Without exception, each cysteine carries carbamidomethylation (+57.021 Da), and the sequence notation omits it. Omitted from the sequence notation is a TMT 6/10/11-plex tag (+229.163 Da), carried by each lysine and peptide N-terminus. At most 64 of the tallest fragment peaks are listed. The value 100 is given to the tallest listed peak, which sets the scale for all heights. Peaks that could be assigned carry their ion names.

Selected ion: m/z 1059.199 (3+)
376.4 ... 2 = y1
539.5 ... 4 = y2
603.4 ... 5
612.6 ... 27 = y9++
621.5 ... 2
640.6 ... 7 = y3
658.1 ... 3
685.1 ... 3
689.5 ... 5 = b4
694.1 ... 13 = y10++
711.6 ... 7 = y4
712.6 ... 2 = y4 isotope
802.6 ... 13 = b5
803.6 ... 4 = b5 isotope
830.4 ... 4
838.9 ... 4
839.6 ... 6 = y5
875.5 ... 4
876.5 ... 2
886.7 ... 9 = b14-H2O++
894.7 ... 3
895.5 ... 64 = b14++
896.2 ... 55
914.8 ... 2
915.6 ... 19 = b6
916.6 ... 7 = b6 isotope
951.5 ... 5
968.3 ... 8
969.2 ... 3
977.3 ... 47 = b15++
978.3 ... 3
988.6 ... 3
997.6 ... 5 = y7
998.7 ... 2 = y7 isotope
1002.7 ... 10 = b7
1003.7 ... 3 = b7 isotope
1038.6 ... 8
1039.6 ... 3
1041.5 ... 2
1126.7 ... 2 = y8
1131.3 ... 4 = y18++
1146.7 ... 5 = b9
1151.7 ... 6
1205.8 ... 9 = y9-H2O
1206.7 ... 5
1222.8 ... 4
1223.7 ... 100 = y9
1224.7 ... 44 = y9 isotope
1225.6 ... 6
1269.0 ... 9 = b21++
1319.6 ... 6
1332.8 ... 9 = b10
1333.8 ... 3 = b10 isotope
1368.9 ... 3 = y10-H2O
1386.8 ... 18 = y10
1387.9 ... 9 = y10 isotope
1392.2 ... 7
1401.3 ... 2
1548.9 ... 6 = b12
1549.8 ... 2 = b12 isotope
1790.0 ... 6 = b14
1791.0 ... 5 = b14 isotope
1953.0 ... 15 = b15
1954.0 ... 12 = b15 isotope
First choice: ENSEILSGSWSEQLYPEGTQATYK, confident
Theoretical neutral mass: 3174.5763 Da
Share of listed intensity explained: 77%
Bond coverage: 16 of 23
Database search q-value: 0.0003
Protein's organism: Mus musculus
Neutral mass: 3174.575 Da

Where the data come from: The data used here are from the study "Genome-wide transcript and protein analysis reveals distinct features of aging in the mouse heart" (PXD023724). Sample from Mus musculus. Protease used: trypsin. Acquisition details: instrument Orbitrap Fusion, fragmentation CID. Fragments were measured at unit resolution, so match them within 0.5 m/z.